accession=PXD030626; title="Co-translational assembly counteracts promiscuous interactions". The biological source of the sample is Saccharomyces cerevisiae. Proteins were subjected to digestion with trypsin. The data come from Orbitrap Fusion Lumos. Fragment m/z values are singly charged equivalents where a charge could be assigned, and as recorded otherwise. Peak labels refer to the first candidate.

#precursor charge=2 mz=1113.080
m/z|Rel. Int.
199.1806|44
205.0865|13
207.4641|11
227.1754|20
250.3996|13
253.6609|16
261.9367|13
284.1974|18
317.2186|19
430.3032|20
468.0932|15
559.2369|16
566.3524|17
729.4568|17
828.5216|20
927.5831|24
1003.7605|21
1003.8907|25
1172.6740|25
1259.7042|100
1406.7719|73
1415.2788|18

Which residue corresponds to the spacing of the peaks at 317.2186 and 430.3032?
The gap amounts to 113.0846; the matching residue is leucine or isoleucine (L/I) at residue mass 113.0841.

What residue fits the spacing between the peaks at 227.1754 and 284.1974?
Peak-to-peak difference 57.0220; matches glycine (G), residue mass 57.0215.

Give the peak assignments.
317.2186	y3
430.3032	y4
729.4568	y7
828.5216	y8
927.5831	y9
1172.6740	y11
1259.7042	y12
1406.7719	y13
227.1754	b2
284.1974	b3
199.1806	a2

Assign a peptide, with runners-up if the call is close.
1. IIGADSDFFSNMVVDALLAVK | 99%

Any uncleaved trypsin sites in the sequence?
It has none.